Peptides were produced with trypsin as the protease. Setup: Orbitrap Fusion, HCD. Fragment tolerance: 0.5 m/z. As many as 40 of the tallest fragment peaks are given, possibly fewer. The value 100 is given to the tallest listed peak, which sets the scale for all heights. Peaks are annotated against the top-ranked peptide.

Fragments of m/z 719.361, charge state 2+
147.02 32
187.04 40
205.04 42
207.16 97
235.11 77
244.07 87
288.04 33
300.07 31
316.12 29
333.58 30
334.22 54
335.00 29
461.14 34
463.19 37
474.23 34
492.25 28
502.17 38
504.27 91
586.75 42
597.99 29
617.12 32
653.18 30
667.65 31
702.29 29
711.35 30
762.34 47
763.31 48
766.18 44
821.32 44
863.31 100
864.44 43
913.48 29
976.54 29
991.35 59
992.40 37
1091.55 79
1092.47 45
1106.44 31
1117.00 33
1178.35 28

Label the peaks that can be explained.
147.02	y(1) +K
244.07	y(2) +P
991.35	y(9)
205.04	b(2) +M[Oxidation]G
334.22	b(3) +E
187.04	b(2)-H2O
316.12	b(3)-H2O
504.27	y(4) or b(5)
617.12	b(6) or y(5)
821.32	y(7) or b(8)
992.40	y(9) M+1

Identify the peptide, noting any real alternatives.
- M[Oxidation]GELGLM[Oxidation]GIPYPK (prob. 99%)

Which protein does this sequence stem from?
Rubredoxin (HMPREF0389_01462, D6GTM4), residues 45 to 57.